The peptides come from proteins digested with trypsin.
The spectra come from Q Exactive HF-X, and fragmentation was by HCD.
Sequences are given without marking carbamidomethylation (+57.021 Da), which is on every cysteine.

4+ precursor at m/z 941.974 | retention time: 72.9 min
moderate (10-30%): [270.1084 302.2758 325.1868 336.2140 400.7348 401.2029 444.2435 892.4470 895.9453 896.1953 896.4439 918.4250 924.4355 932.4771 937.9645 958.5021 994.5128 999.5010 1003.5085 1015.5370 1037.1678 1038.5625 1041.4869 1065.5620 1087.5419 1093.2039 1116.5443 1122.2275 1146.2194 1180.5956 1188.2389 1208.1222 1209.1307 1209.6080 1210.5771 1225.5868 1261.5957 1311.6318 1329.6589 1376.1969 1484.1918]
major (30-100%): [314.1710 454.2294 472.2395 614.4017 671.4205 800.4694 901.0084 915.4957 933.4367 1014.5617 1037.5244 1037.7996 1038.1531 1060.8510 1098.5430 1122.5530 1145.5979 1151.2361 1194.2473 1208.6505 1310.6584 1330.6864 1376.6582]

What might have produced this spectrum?
ALESAIANAEHNEGLDVDDLRVSTVMVDEGPTLKR
Confidence in the match: very high, 99%

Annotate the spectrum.
1060.8510 y29^3+
1151.2361 y32^3+
1194.2473 y33^3+
1098.5430 y30^3+
1122.5530 y31^3+ iso1
671.4205 y6
915.4957 y8
901.0084 y16^2+
800.4694 y7
472.2395 b5
454.2294 b5-H2O
1145.5979 y10
314.1710 b3
614.4017 y5
1014.5617 y9
1310.6584 b25^2+
1065.5620 y19^2+
932.4771 y25^3+
336.2140 y6^2+
1037.1678 y28^3+
1122.2275 y31^3+
896.4439 y33^4+ iso2
1329.6589 y24^2+
1208.1222 y22^2+
958.5021 y17^2+
444.2435 a5
400.7348 y7^2+
896.1953 y33^4+ iso1
401.2029 b4
1210.5771 b23^2+
895.9453 y33^4+